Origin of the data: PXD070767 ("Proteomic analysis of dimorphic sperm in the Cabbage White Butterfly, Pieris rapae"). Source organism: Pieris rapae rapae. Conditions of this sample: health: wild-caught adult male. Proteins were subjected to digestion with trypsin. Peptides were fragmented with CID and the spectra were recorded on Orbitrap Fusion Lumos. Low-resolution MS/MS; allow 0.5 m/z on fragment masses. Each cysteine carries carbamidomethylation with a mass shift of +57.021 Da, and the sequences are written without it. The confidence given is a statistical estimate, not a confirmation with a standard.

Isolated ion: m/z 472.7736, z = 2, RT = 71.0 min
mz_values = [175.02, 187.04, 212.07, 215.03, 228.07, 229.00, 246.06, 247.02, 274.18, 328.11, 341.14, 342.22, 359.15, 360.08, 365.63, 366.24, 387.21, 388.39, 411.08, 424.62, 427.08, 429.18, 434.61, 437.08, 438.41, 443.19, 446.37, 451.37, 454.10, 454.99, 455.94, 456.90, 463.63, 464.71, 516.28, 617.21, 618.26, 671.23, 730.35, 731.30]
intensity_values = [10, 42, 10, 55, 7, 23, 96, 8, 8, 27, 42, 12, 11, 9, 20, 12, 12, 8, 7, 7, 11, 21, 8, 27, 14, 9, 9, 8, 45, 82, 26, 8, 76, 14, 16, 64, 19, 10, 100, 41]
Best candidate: DVITEIVR
Reliability: 0.99
Lower-ranked matches: -
Chemical formula: C41H73N11O14 | Calculated monoisotopic mass: 943.5338 Da | Intensity explained: 51% | Bond coverage: 6 of 7 | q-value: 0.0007 | Source protein: Radial spoke head protein 3 homolog (PMACD_LOCUS844, A0A821LNM7)
Peak labels:
175.02,y1 +R
274.18,y2 +V
387.21,y3 +I
516.28,y4 +E
617.21,y5 +T
730.35,y6 +I
365.63,y6 2+
215.03,b2 +DV
328.11,b3 +I
429.18,b4 +T
671.23,b6 +EI
411.08,b4-H2O
187.04,a2
463.63,p-H2O 2+
618.26,y5 isotope
731.30,y6 isotope